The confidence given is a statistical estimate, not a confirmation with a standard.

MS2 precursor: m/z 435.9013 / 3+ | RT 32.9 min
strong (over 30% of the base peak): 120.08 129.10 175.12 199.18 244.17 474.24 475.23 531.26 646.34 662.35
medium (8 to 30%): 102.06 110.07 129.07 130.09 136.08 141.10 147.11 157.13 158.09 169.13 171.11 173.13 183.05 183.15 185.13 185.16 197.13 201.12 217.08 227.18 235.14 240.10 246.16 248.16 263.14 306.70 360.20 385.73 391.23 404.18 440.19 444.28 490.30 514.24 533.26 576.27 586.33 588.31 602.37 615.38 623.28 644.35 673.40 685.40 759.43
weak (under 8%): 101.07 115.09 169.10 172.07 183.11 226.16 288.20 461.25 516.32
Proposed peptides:
#1 KVYVGDLGNNAR - very strong
Chemical formula: C56H92N18O18
Calculated mass: 1304.6837 Da
Error: -1.2 ppm
Intensity explained: 30%
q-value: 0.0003
Protein match: Serine/arginine-rich splicing factor x16 (x16, Q9V3V0)
Residues: 9-20
Order not shown by the fragments: K1-Y3, G5-D6
Peak labels: 136.08 = Imm-Y, 158.09 = y_1-NH3+, 175.12 = y_1+, 246.16 = y_2+, 360.20 = y_3+, 391.23 = b_3+, 474.24 = y_4+, 490.30 = b_4+, 514.24 = y_5-NH3+, 531.26 = y_5+, 644.35 = y_6+, 662.35 = b_6+

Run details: Source species: Drosophila melanogaster. The proteins underwent trypsin digestion. These are HCD spectra acquired on Q Exactive.